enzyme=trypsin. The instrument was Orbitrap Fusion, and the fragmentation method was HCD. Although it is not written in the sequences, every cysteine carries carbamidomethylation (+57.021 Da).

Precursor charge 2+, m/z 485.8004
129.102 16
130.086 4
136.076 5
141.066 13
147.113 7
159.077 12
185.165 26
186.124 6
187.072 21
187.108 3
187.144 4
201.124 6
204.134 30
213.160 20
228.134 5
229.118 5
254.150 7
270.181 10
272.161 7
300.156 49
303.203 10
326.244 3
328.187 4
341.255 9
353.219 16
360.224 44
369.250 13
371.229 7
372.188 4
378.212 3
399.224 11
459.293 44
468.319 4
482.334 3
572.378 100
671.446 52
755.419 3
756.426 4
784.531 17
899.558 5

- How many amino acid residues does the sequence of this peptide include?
  Number of residues: 10.

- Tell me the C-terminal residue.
  K = lysine.

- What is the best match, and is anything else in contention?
  ADLVIVGVGK
Confidence: 0.99
Other possibilities: none

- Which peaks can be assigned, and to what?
  129.10 = y1-H2O; 130.09 = y1-NH3; 147.11 = y1; 159.08 = a2; 185.17 = int LV-CO; 186.12 = y2-H2O; 187.07 = b2; 187.11 = y2-NH3; 201.12 = int DL-CO; 204.13 = y2; 213.16 = int LV; 229.12 = int DL; 270.18 = int IVG; 272.16 = a3; 300.16 = b3; 303.20 = y3; 326.24 = int LVI; 328.19 = int DLV; 360.22 = y4; 369.25 = int VIVG; 371.23 = a4; 399.22 = b4; 459.29 = y5; 572.38 = y6; 671.45 = y7; 784.53 = y8; 899.56 = y9